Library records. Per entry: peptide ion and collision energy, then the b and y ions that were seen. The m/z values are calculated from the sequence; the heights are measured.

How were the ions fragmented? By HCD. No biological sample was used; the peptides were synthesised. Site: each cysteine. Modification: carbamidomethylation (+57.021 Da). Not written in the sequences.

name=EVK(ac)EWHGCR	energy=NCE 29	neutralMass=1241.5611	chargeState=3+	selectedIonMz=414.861
|Mass|Relative|ion|
|---:|---:|---:|
|392.171|999|y3|
|507.732|949|y7^2|
|529.230|629|y4|
|265.119|609|y4^2|
|358.158|340|y5^2|
|715.309|340|y5|
|422.680|290|y6^2|
|844.352|170|y6|
|175.119|100|y1|
|335.150|70|y2|
|557.267|40|y8^2|
|229.118|20|b2|
|399.224|10|b3|

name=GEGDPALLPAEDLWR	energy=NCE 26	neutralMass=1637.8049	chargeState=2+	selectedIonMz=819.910
|Mass|Relative|ion|
|---:|---:|---:|
|886.442|999|y7|
|753.378|350|b8|
|999.526|290|y8|
|640.854|260|y11^2|
|640.294|220|b7|
|1280.700|120|y11|
|1112.610|90|y9|
|359.120|80|b4|
|527.210|80|b6|
|187.071|60|b2|
|474.282|30|y3|
|1183.647|30|y10|
|244.093|20|b3|
|456.173|20|b5|
|589.309|20|y4|
|789.389|20|y6|
|175.119|10|y1|
|718.352|10|y5|

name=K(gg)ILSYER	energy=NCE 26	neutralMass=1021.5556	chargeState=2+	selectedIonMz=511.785
|Mass|Relative|ion|
|---:|---:|---:|
|667.341|999|y5|
|554.257|420|y4|
|356.229|240|b2|
|469.313|160|b3|
|780.425|120|y6|
|467.225|80|y3|
|175.119|70|y1|
|304.162|40|y2|
|556.345|20|b4|
|719.409|10|b5|
|848.451|10|b6|